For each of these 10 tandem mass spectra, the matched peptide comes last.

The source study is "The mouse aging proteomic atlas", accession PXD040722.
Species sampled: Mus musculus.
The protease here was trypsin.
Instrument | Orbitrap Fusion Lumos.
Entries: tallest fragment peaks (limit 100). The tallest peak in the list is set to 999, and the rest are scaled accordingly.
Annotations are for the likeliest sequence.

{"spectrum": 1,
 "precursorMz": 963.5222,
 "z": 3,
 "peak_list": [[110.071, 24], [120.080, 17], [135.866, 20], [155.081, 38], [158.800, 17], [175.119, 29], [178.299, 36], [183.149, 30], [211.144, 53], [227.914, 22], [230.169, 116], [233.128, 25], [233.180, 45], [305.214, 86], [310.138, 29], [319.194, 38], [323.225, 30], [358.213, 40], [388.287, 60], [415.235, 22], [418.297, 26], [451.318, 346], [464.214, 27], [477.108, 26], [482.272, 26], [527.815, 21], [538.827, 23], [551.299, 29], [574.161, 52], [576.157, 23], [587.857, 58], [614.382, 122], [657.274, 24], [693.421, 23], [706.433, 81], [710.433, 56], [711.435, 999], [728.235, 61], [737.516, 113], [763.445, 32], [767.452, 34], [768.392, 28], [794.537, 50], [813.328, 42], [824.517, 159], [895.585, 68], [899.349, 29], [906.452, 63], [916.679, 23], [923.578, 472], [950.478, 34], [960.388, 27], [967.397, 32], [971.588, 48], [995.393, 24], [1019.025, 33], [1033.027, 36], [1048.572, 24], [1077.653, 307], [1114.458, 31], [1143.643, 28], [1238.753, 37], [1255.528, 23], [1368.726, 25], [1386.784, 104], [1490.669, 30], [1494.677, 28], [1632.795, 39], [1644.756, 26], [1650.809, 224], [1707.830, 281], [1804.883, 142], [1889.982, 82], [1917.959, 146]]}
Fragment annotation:
451.318 y1 +K[+304.2071]
614.382 y2 +Y
711.435 y3 +P
824.517 y4 +L
971.588 y5 +F
1238.753 y8 +GPL
906.452 y13(2+)
737.516 b1 +[+304.2071]-K[+304.2071]
794.537 b2 +G
923.578 b3 +E
1077.653 b5 +PG
587.857 b6(2+) +P
1386.784 b8 +PD
768.392 b9(2+) +C[+45.9877]
1650.809 b10 +D
1707.830 b11 +G
1804.883 b12 +P
1917.959 b13 +L
1033.027 b14(2+) +F
693.421 y3-18
1632.795 b10-18
950.478 b13-18(2+)
895.585 a3
1889.982 a13
155.081 int(PG)
183.149 int(PL-28)
211.144 int(PL)
310.138 int(PPD)
358.213 int(PLF)
415.235 int(GPLF)
464.214 int(PGPPD)
477.108 int(PDC[+45.9877]D)
574.161 int(PPDC[+45.9877]D)
120.080 imm(F)
305.214 tag ion
Putative peptide: [+304.2071]-K[+304.2071]GEPGPPDC[+45.9877]DGPLFLPYK[+304.2071] [highly likely, 90%]
Protein's organism: Mus musculus

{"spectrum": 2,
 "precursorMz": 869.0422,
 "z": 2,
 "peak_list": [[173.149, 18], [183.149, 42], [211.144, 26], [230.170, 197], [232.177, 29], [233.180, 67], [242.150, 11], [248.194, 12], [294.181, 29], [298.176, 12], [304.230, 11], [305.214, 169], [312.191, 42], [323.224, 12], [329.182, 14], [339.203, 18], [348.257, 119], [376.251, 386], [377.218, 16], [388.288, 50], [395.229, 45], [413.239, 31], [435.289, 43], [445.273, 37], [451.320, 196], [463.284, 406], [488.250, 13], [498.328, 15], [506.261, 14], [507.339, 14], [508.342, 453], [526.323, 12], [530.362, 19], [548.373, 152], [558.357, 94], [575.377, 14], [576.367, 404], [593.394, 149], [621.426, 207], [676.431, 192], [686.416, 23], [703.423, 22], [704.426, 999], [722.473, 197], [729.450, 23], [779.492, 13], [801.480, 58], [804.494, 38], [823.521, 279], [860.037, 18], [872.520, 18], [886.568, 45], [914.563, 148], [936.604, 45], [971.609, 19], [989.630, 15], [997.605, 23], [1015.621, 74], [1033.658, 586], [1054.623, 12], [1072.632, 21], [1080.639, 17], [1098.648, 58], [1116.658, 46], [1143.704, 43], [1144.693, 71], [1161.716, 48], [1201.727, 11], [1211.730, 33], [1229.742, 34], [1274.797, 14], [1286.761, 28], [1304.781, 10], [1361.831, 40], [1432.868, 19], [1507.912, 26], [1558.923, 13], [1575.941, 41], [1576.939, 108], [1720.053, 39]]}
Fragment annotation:
451.320 y1 +K[+304.2071]
508.342 y2 +G
621.426 y3 +L
722.473 y4 +T
823.521 y5 +T
936.604 y6 +I
1033.658 y7 +P
1161.716 y8 +Q
1274.797 y9 +L
1361.831 y10 +S
376.251 b1 +[+304.2071]-A
463.284 b2 +S
576.367 b3 +L
704.426 b4 +Q
801.480 b5 +P
914.563 b6 +I
1116.658 b8 +TT
1229.742 b9 +L
1286.761 b10 +G
1143.704 y8-18
1144.693 y8-17
445.273 b2-18
558.357 b3-18
686.416 b4-18
997.605 b7-18
1098.648 b8-18
1211.730 b9-18
348.257 a1
435.289 a2
548.373 a3
676.431 a4
886.568 a6
860.037 precursor-18(2+)
183.149 int(PI-28)
211.144 int(PI)
242.150 int(LQ)
294.181 int(PIT-18)
312.191 int(PIT)
329.182 int(SLQ)
339.203 int(LQP)
413.239 int(PITT)
526.323 int(PITTL)
305.214 tag ion
Putative peptide: [+304.2071]-ASLQPITTLGK[+304.2071] [almost certain, 99%]
Protein's organism: Mus musculus

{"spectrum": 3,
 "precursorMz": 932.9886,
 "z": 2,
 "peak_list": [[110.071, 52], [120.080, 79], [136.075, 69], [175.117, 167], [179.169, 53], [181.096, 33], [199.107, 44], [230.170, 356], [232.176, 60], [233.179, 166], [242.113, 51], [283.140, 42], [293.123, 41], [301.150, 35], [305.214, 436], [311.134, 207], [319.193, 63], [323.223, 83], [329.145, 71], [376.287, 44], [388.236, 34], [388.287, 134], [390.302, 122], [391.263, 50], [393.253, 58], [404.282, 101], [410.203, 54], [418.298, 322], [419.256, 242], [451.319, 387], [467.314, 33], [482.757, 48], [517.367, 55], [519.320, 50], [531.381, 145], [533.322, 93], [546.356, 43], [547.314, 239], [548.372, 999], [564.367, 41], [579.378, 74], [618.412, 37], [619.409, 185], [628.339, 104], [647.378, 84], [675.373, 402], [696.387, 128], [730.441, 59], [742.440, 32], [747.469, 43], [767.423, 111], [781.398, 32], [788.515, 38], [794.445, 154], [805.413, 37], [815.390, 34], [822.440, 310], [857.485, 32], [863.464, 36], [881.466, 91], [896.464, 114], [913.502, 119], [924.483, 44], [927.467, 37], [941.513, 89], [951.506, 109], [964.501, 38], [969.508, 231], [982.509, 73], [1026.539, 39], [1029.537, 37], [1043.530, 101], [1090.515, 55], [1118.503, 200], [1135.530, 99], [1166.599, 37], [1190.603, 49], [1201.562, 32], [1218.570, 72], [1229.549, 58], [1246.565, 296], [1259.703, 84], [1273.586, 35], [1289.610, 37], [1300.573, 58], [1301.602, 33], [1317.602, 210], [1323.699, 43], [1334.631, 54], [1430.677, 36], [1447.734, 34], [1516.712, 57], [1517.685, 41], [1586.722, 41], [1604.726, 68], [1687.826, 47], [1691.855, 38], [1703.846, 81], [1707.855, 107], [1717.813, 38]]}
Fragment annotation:
451.319 y1 +K[+304.2071]
548.372 y2 +P
619.409 y3 +A
747.469 y4 +Q
896.464 y5 +C[+45.9877]
1043.530 y6 +F
1190.603 y7 +F
419.256 b1 +[+304.2071]-N
547.314 b2 +Q
675.373 b3 +Q
822.440 b4 +F
969.508 b5 +F
1118.503 b6 +C[+45.9877]
1246.565 b7 +Q
1317.602 b8 +A
730.441 y4-17
805.413 b4-17
951.506 b5-18
1229.549 b7-17
1300.573 b8-17
391.263 a1
519.320 a2
647.378 a3
794.445 a4
941.513 a5
1090.515 a6
1218.570 a7
1289.610 a8
120.080 imm(F)
305.214 tag ion
Putative peptide: [+304.2071]-NQQFFC[+45.9877]QAPK[+304.2071] [highly likely, 90%]
Protein's organism: Mus musculus

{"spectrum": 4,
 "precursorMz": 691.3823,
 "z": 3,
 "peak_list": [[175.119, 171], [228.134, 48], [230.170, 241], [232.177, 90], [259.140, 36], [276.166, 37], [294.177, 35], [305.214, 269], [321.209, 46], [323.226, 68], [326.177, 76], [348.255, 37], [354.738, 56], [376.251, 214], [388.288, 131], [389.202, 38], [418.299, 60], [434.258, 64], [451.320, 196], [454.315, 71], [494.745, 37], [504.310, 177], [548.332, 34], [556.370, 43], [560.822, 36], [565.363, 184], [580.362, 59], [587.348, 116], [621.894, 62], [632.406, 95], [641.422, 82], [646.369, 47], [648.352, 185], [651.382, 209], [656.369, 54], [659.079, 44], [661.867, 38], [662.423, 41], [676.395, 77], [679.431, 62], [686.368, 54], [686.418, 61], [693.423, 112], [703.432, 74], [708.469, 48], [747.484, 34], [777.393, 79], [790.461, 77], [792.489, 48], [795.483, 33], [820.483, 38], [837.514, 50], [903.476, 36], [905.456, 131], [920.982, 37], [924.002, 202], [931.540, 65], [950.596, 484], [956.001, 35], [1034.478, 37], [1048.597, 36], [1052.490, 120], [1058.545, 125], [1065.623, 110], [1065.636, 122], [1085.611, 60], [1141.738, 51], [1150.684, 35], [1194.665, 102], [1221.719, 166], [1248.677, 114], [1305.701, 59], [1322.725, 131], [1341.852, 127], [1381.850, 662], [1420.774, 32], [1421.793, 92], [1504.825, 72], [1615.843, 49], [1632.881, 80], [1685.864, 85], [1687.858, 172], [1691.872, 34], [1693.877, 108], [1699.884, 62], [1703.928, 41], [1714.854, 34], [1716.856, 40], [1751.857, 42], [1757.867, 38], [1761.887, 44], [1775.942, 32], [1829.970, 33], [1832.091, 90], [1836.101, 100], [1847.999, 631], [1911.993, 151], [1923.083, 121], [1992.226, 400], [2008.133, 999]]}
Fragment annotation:
175.119 y1 +R
276.166 y2 +T
708.469 y3 +K[+304.2071]
354.738 y3(2+)
837.514 y4 +E
950.596 y5 +L
1065.623 y6 +D
1194.665 y7 +E
1322.725 y8 +Q
661.867 y8(2+)
1421.793 y9 +V
376.251 b1 +[+304.2071]-A
504.310 b2 +Q
259.140 y2-17
820.483 y4-17
1048.597 y6-17
1305.701 y8-17
1504.825 y10-64
1632.881 y11-64
587.348 b3-64
686.418 b4-64
1058.545 b7-64
348.255 a1
305.214 tag ion
Putative peptide: [+304.2071]-AQM[+15.9949]VQEDLEK[+304.2071]TR [almost certain, 99%]
Protein's organism: Mus musculus

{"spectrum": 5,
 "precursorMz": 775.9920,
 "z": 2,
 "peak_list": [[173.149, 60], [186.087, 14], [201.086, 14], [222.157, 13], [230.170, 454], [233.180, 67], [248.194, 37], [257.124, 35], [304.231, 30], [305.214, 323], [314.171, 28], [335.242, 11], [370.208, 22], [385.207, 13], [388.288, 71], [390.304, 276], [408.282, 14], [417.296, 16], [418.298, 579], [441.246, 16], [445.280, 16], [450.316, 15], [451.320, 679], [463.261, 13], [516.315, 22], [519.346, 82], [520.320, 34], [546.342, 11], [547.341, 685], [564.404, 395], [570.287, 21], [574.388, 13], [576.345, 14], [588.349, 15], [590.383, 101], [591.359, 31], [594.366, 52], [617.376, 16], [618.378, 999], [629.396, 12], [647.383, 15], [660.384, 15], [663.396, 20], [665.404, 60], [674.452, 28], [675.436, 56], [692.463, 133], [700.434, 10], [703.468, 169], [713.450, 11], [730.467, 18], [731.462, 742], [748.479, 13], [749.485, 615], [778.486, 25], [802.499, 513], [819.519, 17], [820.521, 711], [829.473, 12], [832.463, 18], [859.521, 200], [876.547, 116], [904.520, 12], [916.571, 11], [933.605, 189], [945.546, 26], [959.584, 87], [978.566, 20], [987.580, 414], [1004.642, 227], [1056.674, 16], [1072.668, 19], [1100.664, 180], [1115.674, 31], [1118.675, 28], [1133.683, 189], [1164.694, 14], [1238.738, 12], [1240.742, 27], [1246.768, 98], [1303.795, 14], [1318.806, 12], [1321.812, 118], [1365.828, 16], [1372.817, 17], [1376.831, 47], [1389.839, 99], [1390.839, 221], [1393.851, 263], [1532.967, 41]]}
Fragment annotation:
451.320 y1 +K[+304.2071]
564.404 y2 +L
692.463 y3 +Q
749.485 y4 +G
820.521 y5 +A
933.605 y6 +I
1004.642 y7 +A
1133.683 y8 +E
418.298 b1 +[+304.2071]-L
547.341 b2 +E
618.378 b3 +A
731.462 b4 +I
802.499 b5 +A
859.521 b6 +G
987.580 b7 +Q
1100.664 b8 +L
674.452 y3-18
675.436 y3-17
916.571 y6-17
1115.674 y8-18
713.450 b4-18
390.304 a1
519.346 a2
590.383 a3
703.468 a4
959.584 a7
1072.668 a8
186.087 int(GQ)
201.086 int(EA)
257.124 int(AGQ)
314.171 int(EAI)
370.208 int(IAGQ)
385.207 int(EAIA)
305.214 tag ion
Putative peptide: [+304.2071]-LEAIAGQLK[+304.2071] [almost certain, 99%]
Protein's organism: Mus musculus

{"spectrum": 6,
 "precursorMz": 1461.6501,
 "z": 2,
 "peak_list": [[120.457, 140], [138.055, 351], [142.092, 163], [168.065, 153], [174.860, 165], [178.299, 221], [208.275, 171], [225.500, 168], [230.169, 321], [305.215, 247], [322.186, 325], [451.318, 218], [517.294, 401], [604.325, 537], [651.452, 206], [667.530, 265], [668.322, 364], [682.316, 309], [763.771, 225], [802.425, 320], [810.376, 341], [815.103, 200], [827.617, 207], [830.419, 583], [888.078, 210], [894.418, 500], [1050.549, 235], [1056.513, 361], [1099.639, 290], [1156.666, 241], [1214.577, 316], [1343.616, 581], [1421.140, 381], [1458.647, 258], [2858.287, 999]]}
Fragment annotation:
322.186 y2 +FR
682.316 y6
810.376 y7 +Q
1214.577 y10 +IYQ
1343.616 y11 +E
1458.647 y12 +D
668.322 b3 +[+304.2071]-M[+15.9949]ES
894.418 b5 +PE
517.294 b2-64
604.325 b3-64
830.419 b5-64
1056.513 b7-64
305.215 tag ion
Putative peptide: [+304.2071]-M[+15.9949]ESPEPEESQDEIYQQSGSEFR [highly likely, 90%]
Protein's organism: Mus musculus

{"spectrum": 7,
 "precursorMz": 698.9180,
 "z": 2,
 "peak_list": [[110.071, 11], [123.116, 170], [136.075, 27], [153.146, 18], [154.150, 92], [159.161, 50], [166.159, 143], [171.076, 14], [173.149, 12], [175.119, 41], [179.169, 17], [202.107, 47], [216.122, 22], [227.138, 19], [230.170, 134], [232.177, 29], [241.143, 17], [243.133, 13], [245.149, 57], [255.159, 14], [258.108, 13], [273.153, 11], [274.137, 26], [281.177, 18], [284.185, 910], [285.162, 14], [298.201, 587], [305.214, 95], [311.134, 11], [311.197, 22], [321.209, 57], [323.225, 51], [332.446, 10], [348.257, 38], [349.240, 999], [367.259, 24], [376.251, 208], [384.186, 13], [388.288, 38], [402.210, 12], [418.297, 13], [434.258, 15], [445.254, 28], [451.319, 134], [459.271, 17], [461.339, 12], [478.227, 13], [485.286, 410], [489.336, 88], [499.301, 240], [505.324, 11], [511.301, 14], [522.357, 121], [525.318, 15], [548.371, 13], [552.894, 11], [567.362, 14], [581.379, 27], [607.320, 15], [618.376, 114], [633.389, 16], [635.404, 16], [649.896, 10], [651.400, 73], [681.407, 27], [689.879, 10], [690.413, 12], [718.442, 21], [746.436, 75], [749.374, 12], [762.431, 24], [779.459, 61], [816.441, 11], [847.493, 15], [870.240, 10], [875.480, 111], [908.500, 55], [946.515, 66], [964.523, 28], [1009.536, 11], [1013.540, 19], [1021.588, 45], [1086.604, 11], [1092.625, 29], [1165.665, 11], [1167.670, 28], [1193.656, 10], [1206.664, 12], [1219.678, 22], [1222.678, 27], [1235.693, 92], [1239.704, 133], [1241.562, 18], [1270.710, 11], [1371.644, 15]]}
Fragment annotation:
451.319 y1 +K[+304.2071]
522.357 y2 +A
651.400 y3 +E
779.459 y4 +Q
908.500 y5 +E
1021.588 y6 +L
511.301 y6(2+)
376.251 b1 +[+304.2071]-A
489.336 b2 +L
618.376 b3 +E
746.436 b4 +Q
875.480 b5 +E
946.515 b6 +A
633.389 y3-18
762.431 y4-17
348.257 a1
461.339 a2
718.442 a4
305.214 tag ion
Putative peptide: [+304.2071]-ALEQEAK[+304.2071] [almost certain, 99%]

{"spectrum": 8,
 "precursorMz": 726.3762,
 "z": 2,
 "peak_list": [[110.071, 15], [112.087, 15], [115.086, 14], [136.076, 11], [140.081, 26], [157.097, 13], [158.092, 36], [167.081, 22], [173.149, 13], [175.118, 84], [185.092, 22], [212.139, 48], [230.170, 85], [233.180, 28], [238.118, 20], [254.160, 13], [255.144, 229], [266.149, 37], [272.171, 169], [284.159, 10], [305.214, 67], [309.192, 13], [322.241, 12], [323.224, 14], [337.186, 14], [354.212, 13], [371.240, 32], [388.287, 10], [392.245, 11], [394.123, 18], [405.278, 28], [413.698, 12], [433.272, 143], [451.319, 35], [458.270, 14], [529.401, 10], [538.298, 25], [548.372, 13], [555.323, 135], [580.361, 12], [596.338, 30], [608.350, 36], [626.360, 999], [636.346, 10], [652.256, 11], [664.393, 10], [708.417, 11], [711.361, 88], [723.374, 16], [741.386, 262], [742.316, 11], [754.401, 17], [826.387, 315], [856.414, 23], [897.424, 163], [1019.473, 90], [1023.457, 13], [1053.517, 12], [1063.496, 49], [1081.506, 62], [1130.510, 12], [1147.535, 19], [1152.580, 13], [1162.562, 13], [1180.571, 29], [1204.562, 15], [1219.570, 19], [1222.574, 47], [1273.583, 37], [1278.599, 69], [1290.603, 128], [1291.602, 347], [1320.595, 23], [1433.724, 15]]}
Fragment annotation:
175.118 y1 +R
272.171 y2 +P
371.240 y3 +V
458.270 y4 +S
555.323 y5 +P
626.360 y6 +A
741.386 y7 +D
856.414 y8 +D
1019.473 y9 +Y
433.272 b1 +[+304.2071]-Q
596.338 b2 +Y
711.361 b3 +D
826.387 b4 +D
897.424 b5 +A
1081.506 b7 +PS
1180.571 b8 +V
158.092 y1-17
254.160 y2-18
255.144 y2-17
354.212 y3-17
538.298 y5-17
608.350 y6-18
723.374 y7-18
1063.496 b7-18
1162.562 b8-18
405.278 a1
1053.517 a7
1152.580 a8
157.097 int(PS-28)
167.081 int(PS-18)
185.092 int(PS)
266.149 int(PSV-18)
284.159 int(PSV)
394.123 int(YDD)
112.087 imm(R-17)
136.076 imm(Y)
305.214 tag ion
Putative peptide: [+304.2071]-QYDDAPSVPR [almost certain, 99%]
Protein's organism: Mus musculus

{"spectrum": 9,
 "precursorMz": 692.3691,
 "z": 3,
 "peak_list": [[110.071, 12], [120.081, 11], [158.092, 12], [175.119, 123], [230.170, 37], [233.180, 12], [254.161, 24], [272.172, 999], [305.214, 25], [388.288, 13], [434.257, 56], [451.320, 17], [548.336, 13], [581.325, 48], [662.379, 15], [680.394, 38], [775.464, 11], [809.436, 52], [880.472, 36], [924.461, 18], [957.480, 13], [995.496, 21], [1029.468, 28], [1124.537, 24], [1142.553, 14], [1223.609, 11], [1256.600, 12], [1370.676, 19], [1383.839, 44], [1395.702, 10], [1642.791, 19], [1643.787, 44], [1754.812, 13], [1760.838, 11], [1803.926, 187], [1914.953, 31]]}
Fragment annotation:
175.119 y1 +R
272.172 y2 +P
1395.702 y9
434.257 b1 +[+304.2071]-E
581.325 b2 +F
680.394 b3 +V
809.436 b4 +E
880.472 b5 +A
1029.468 b6 +C[+45.9877]
1142.553 b7 +L
1256.600 b8 +N
1803.926 b10 +K[+304.2071]D
158.092 y1-17
254.161 y2-18
662.379 b3-18
1124.537 b7-18
548.336 int(K[+304.2071]D)
775.464 int(LNK[+304.2071]D)
120.081 imm(F)
305.214 tag ion
Putative peptide: [+304.2071]-EFVEAC[+45.9877]LNK[+304.2071]DPR [highly likely, 90%]
Protein's organism: Mus musculus

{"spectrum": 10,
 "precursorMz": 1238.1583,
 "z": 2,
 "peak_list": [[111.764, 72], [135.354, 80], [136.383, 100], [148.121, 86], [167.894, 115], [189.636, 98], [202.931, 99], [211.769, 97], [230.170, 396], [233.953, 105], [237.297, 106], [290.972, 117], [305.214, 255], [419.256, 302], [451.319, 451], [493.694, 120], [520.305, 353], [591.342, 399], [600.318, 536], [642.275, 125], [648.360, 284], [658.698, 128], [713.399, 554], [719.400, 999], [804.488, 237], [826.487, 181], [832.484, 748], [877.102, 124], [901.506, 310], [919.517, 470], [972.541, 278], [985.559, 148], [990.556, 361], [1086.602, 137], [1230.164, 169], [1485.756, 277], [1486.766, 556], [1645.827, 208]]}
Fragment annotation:
451.319 y1 +K[+304.2071]
600.318 y2 +C[+45.9877]
713.399 y3 +I
826.487 y4 +I
1485.756 y11
419.256 b1 +[+304.2071]-N
520.305 b2 +T
591.342 b3 +A
648.360 b4 +G
719.400 b5 +A
832.484 b6 +I
919.517 b7 +S
990.556 b8 +A
901.506 b7-18
972.541 b8-18
804.488 a6
305.214 tag ion
Putative peptide: [+304.2071]-NTAGAISAPSESTGTIIC[+45.9877]K[+304.2071] [highly likely, 90%]
Protein's organism: Mus musculus